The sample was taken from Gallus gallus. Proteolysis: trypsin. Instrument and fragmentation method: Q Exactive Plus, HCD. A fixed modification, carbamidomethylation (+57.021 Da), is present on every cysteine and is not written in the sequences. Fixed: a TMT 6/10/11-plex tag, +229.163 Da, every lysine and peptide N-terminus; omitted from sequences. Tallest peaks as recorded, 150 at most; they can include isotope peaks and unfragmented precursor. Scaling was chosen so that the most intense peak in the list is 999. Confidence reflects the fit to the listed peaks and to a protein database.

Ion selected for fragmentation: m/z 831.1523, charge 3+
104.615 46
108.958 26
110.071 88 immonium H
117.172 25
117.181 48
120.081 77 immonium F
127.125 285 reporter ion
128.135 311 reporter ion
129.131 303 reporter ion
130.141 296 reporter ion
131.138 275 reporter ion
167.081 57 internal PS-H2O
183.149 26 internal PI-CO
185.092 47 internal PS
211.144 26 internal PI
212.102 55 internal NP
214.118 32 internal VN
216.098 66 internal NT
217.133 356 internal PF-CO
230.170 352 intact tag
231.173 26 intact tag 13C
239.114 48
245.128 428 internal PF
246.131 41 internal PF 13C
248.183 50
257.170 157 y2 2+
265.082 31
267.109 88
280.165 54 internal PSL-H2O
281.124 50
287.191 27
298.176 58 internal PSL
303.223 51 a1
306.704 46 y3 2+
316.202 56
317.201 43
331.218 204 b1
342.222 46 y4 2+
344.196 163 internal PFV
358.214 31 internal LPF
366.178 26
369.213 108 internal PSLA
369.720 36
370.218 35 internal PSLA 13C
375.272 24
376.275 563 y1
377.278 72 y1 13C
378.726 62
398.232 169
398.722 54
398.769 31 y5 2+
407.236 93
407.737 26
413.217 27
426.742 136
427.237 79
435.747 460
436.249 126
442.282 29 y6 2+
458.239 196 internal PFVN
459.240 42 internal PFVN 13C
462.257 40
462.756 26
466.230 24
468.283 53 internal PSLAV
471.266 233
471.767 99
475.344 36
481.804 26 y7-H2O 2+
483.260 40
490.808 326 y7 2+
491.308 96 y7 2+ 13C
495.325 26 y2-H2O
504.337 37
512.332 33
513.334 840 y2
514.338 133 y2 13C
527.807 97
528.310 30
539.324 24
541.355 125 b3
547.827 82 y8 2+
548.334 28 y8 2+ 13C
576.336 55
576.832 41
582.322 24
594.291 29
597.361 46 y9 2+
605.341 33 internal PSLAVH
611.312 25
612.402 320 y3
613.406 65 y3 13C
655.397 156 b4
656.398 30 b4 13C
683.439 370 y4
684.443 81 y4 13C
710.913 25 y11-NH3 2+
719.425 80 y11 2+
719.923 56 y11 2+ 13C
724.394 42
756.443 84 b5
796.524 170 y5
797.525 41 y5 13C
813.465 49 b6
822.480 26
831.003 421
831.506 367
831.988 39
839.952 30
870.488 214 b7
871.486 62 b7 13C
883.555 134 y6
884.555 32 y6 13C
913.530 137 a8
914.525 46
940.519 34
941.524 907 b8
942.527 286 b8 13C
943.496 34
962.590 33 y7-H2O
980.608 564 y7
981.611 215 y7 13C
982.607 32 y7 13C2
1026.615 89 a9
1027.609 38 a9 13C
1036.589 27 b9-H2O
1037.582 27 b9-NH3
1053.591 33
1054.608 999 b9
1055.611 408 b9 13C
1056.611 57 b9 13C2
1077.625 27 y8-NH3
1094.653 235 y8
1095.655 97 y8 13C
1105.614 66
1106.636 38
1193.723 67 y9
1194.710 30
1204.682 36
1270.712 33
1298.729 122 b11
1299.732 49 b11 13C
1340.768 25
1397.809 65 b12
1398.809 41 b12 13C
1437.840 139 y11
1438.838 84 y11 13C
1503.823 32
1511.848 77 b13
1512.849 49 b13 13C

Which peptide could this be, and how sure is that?
TPINTGGALPFVNPSLAVHK
Confidence: 0.99

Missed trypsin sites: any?
There are none.

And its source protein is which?
GATA zinc finger domain containing 2A (GATAD2A, A0A1D5PFQ6), residues 552 to 571 (shared; other genes: 1).

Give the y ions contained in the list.
y1, y2, y3, y4, y5, y6, y7, y8, y9 and y11.

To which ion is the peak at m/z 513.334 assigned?
m/z 513.334 is identified as y2, representing the last 2 residues (HK), charge 1+.